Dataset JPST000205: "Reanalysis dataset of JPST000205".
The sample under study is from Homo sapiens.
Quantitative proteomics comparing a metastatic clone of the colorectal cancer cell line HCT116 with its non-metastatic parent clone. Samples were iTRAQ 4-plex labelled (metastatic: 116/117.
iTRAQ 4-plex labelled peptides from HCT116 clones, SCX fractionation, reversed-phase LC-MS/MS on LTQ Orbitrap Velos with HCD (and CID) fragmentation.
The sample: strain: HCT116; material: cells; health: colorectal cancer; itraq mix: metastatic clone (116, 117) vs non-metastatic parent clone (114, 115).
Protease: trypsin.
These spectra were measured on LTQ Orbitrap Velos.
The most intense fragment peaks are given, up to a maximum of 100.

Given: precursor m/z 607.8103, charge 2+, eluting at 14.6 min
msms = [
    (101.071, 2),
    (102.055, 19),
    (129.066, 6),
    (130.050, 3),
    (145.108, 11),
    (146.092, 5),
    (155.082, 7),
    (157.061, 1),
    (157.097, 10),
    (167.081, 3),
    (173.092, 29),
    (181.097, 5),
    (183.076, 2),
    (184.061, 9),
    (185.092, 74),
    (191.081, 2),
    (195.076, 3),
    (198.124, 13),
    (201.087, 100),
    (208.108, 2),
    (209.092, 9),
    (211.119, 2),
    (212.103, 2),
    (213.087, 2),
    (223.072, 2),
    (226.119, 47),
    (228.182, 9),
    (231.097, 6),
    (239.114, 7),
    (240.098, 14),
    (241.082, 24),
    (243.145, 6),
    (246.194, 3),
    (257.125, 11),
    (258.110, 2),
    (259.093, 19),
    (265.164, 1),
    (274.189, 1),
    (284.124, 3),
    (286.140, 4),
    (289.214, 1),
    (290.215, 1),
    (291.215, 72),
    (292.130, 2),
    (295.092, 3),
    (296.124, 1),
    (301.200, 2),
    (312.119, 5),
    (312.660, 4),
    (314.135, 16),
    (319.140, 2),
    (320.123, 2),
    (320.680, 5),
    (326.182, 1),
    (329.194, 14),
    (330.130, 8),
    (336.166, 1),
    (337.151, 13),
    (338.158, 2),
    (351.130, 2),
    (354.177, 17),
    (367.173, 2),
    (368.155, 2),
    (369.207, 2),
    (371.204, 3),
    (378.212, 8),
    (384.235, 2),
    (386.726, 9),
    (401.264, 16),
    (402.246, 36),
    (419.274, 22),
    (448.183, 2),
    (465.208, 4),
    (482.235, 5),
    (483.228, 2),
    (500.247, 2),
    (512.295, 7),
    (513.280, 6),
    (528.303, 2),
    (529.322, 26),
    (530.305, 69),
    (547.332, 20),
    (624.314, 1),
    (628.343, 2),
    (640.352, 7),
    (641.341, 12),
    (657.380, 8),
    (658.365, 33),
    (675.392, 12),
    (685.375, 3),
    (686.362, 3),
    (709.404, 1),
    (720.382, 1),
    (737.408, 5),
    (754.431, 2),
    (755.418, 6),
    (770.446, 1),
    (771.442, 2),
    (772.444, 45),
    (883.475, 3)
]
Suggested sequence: (+42.01)-AAEEPQQQK(+144.10)
ID confidence: 99%
Modifications: acetylation on the N-terminus and an iTRAQ 4-plex tag on K9; Calculated monoisotopic mass: 1213.6061 Da; Error: -0.0 ppm; Bond coverage: 7 of 8; Source protein: Ubiquitin thioesterase OTUB1 (OTUB1, Q96FW1); Position in protein: 2-10; Residues whose order the peaks leave open: A1-A2
Matched peaks:
mz,ion
291.215,y1+
419.274,y2+
547.332,y3+
675.392,y4+
772.444,y5+
386.726,y5++
185.092,b2+
314.135,b3+
274.189,y1-NH3+
401.264,y2-H2O+
402.246,y2-NH3+
529.322,y3-H2O+
530.305,y3-NH3+
657.380,y4-H2O+
658.365,y4-NH3+
755.418,y5-NH3+
378.212,y5-NH3++
883.475,y6-H2O+
167.081,b2-H2O+
296.124,b3-H2O+
157.097,a2+
286.140,a3+
173.092,internal-AE-CO
183.076,internal-AE-H2O
198.124,internal-PQ-CO
201.087,internal-AE
226.119,internal-PQ
231.097,internal-EE-CO
241.082,internal-EE-H2O
257.125,internal-QQ
259.093,internal-EE
312.119,internal-AEE-H2O
330.130,internal-AEE
354.177,internal-PQQ
482.235,internal-PQQQ
101.071,imm. Q
102.055,imm. E
145.108,intact tag